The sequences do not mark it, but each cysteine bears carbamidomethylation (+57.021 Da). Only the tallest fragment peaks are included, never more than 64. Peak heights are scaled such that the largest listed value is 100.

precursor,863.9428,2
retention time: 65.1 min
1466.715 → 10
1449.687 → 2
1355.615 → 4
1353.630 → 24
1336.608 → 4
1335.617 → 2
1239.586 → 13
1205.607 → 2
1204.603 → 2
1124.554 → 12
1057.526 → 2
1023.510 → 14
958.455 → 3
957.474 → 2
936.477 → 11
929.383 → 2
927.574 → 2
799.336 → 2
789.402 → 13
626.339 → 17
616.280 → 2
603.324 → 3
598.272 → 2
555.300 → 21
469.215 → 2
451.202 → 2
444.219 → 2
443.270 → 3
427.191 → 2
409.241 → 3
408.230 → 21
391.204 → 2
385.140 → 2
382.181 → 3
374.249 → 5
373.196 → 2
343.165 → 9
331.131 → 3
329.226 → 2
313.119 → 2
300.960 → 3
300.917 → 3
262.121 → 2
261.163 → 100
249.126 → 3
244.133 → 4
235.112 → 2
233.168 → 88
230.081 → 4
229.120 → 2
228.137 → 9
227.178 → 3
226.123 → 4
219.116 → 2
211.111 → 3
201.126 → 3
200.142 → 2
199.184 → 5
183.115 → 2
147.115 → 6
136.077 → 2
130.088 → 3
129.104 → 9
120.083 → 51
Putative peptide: FLINDTSFYAFFNK
Match confidence: high
Alternative assignments: none
Mods: none
Mass error: +17.8 ppm
Matched intensity: 88%
Bonds covered: 12 of 13
Source protein: Glycosyl transferase family 1 domain-containing protein (CNY62_04685, A0A1D2LXV5)
Residues: 108-121
Taxon: Brochothrix thermosphacta
Observed mass: 1725.871 Da
Stretches of unproven order: F1-L2
Identified fragments: 120.083 [immonium F]; 129.104 [y(1)-H2O]; 130.088 [y(1)-NH3]; 136.077 [immonium Y]; 147.115 [y(1)]; 199.184 [LI-CO internal]; 200.142 [IN-CO internal]; 219.116 [AF internal]; 227.178 [LI internal]; 228.137 [IN internal]; 230.081 [ND internal]; 233.168 [a(2)]; 235.112 [SF internal]; 244.133 [y(2)-NH3]; 261.163 [b(2)]; 262.121 [FN internal]; 313.119 [NDT-H2O internal]; 331.131 [NDT internal]; 343.165 [IND internal]; 374.249 [b(3)]; 382.181 [FYA internal]; 391.204 [y(3)-NH3]; 408.230 [y(3)]; 444.219 [INDT internal]; 469.215 [SFYA internal]; 555.300 [y(4)]; 603.324 [b(5)]; 626.339 [y(5)]; 789.402 [y(6)]; 936.477 [y(7)]; 1023.510 [y(8)]; 1124.554 [y(9)]; 1239.586 [y(10)]; 1335.617 [y(11)-H2O]; 1336.608 [y(11)-NH3]; 1353.630 [y(11)]; 1449.687 [b(12)-NH3]; 1466.715 [b(12)]

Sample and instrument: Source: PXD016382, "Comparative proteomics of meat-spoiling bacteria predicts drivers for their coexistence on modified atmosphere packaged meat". Sample details: material: bacterial cells; medium: meat simulation medium; time: exponential growth phase. The proteins underwent trypsin digestion. Data were collected with HCD fragmentation on Q Exactive HF-X.